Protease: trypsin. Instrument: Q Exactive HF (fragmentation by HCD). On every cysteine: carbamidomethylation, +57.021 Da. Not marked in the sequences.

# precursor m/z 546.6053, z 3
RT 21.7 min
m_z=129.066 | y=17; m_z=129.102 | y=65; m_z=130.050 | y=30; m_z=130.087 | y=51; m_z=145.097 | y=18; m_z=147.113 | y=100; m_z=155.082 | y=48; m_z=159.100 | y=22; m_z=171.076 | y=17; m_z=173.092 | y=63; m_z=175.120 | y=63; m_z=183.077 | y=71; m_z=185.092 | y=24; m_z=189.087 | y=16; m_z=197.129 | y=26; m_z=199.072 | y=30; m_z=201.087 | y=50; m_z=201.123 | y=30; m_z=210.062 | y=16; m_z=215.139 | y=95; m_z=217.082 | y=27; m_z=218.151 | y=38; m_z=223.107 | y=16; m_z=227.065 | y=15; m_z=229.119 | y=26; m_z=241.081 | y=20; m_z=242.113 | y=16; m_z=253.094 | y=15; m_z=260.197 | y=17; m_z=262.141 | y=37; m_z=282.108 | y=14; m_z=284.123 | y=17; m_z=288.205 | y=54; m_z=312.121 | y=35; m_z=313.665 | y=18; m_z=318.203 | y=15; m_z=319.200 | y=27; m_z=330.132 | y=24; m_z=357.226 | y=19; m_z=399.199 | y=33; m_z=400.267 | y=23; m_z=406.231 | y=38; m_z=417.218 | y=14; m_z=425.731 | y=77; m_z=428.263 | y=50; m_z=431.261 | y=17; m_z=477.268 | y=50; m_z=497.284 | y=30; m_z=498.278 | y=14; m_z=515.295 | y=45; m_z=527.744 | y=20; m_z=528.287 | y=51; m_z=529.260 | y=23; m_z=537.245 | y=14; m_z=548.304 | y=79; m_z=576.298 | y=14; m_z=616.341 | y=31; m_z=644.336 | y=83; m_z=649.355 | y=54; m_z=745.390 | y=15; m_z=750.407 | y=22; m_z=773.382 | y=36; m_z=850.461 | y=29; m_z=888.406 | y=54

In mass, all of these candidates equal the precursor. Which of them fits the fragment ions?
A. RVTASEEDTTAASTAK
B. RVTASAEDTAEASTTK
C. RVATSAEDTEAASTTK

A (RVTASEEDTTAASTAK). Totals of matched b and y ions: 14 for A, 4 for B and 3 for C.

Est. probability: 99%
Peak annotations: 129.102: y1-18; 130.087: y1-17; 147.113: y1; 201.123: y2-17; 218.151: y2; 313.665: b6-18^2; 319.200: y3; 357.226: b3; 400.267: a4; 406.231: y4; 428.263: b4; 477.268: y5; 497.284: b5-18; 515.295: b5; 537.245: b10-17^2; 548.304: y6; 616.341: a6; 644.336: b6; 649.355: y7; 745.390: a7; 750.407: y8; 773.382: b7; 888.406: b8